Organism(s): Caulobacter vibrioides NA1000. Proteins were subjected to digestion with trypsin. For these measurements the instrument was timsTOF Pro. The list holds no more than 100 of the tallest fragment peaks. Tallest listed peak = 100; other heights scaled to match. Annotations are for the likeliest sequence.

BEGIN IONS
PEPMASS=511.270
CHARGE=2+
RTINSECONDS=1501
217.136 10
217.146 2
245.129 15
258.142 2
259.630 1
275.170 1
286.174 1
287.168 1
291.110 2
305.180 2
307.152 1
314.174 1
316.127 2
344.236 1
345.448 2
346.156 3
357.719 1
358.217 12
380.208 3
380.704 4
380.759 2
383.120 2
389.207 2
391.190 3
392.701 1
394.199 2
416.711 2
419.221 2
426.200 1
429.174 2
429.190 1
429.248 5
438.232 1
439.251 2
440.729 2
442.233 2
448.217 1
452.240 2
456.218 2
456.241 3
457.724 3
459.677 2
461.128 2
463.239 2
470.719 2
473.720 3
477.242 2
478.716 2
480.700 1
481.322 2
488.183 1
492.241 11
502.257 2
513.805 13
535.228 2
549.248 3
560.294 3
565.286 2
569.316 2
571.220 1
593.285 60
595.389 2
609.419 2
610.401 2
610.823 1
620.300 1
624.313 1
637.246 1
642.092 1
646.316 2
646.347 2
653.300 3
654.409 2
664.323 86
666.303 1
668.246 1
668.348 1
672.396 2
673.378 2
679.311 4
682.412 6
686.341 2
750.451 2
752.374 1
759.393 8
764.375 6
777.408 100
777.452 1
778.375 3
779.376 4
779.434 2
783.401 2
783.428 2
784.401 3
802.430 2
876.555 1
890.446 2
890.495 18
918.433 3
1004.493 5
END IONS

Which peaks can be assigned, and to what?
a2 217.136 | b2 245.129 | int(LAT) 286.174 | b3 358.217 | y7-H2O++ 380.208 | y7++ 389.207 | y3 391.190 | b4 429.248 | y4 492.241 | parent-H2O++ 502.257 | y5 593.285 | y6-H2O 646.316 | y6 664.323 | y7-H2O 759.393 | y7 777.408 | y8 890.495

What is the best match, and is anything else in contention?
MLLATTSER
Reliability: 99%
Other possibilities: -

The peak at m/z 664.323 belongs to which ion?
Identity of m/z 664.323: y6 - the last 6 residues (ATTSER), charge 1+.

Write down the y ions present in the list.
y3, y4, y5, y6, y7 and y8.

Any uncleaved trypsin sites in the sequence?
No missed sites.

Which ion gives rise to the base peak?
mz=777.408; ion=y7; description=the last 7 residues (LATTSER), charge 1+